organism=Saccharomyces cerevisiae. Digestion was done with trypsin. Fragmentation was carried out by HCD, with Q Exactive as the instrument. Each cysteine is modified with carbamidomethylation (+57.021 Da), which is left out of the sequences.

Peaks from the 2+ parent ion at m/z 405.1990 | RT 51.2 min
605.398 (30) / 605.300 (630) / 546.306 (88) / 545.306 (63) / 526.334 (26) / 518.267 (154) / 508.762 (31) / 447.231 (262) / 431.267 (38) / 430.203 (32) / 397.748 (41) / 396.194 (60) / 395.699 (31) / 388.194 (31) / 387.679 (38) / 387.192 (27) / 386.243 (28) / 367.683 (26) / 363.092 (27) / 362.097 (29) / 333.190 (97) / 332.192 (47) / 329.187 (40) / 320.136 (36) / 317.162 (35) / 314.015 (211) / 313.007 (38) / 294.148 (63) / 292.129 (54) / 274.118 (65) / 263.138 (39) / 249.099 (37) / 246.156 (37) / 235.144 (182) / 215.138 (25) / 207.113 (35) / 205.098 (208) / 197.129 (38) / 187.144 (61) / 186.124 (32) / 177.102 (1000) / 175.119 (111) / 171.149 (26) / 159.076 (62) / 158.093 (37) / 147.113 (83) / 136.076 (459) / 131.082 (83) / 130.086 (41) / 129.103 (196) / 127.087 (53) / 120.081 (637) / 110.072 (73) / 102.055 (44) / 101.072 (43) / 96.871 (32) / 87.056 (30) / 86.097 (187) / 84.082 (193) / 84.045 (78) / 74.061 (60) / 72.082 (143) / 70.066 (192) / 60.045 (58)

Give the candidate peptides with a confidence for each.
1. GFSANSAR (secure, 99%)

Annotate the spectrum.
[(177.102, "a2"), (120.081, "imm. F"), (605.300, "y6"), (447.231, "y4"), (205.098, "b2"), (518.267, "y5"), (175.119, "y1"), (333.190, "y3"), (131.082, "int SA-28"), (274.118, "b3-18"), (294.148, "y6-18^2+"), (159.076, "int SA"), (396.194, "prec-18^2+"), (60.045, "imm. S"), (292.129, "b3"), (158.093, "y1-17"), (246.156, "y2"), (430.203, "y4-17"), (87.056, "imm. N"), (367.683, "y7-18^2+")]

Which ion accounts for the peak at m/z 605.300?
m/z 605.300: y6, the last 6 residues (SANSAR), charge 1+.

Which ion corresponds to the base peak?
Assignment for m/z 177.102: a2, i.e. the first 2 residues (GF), charge 1+, minus CO.

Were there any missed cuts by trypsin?
Zero missed sites.